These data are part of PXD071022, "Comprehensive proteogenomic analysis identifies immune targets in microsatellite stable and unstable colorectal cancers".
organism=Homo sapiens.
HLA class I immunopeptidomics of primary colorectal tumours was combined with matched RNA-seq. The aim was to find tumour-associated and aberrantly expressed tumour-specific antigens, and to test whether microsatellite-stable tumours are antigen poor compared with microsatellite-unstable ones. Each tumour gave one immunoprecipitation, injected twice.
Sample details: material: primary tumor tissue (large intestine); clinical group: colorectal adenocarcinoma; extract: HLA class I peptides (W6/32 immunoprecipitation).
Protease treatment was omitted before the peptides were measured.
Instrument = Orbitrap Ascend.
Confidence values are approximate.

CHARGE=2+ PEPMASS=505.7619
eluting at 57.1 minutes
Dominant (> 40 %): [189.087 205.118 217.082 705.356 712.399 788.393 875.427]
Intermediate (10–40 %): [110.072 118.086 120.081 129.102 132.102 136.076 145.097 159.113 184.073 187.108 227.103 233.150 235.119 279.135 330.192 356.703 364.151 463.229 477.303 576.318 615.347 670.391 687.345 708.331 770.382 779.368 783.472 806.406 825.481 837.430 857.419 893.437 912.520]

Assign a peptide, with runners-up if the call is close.
HPIDIETSV (near certain)

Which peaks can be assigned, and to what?
immonium H 110.072; y1+ 118.086; y2-H2O+ 187.108; internal TS 189.087; y2+ 205.118; b2+ 235.119; b3-H2O+ 330.192; b4+ 463.229; b5+ 576.318; b6-H2O+ 687.345; b6+ 705.356; b7-H2O+ 788.393; b7+ 806.406; b8-H2O+ 875.427; b8+ 893.437

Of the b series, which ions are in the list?
b2, b4, b5, b6, b7 and b8.

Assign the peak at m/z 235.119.
Peak m/z 235.119 -> b2+: the first 2 residues (HP), charge 1+.